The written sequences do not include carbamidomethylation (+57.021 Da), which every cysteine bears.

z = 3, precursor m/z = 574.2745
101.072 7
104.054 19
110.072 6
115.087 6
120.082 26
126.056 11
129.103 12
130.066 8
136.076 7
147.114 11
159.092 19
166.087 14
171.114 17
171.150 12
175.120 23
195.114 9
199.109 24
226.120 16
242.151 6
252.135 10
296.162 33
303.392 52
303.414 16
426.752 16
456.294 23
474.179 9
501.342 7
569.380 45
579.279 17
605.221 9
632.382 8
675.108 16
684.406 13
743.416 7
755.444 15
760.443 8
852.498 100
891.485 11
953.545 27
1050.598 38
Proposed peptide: MNNNMPQMQMLQLK
Estimated confidence: 0.90
Modified residues: none; Calculated mass: 1719.7929 Da; Precursor error: +5.1 ppm; From protein: BcDNA.GH02220 (OXA1L, Q9Y171); Taxon: Drosophila melanogaster
Labelled peaks:
101.072 7 Q immonium
104.054 19 M immonium
110.072 6 unassigned
115.087 6 unassigned
120.082 26 unassigned
126.056 11 unassigned
129.103 12 y1-H2O
130.066 8 unassigned
136.076 7 unassigned
147.114 11 y1
159.092 19 unassigned
166.087 14 unassigned
171.114 17 unassigned
171.150 12 unassigned
175.120 23 unassigned
195.114 9 unassigned
199.109 24 unassigned
226.120 16 unassigned
242.151 6 unassigned
252.135 10 unassigned
296.162 33 unassigned
303.392 52 unassigned
303.414 16 unassigned
426.752 16 unassigned
456.294 23 unassigned
474.179 9 b4
501.342 7 y4
569.380 45 unassigned
579.279 17 unassigned
605.221 9 b5
632.382 8 y5
675.108 16 unassigned
684.406 13 unassigned
743.416 7 y6-NH3
755.444 15 unassigned
760.443 8 y6
852.498 100 unassigned
891.485 11 y7
953.545 27 unassigned
1050.598 38 unassigned

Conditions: This sample is of Drosophila melanogaster origin. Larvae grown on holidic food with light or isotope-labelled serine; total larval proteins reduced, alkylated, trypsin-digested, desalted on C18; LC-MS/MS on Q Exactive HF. The protease here was trypsin. These are HCD spectra.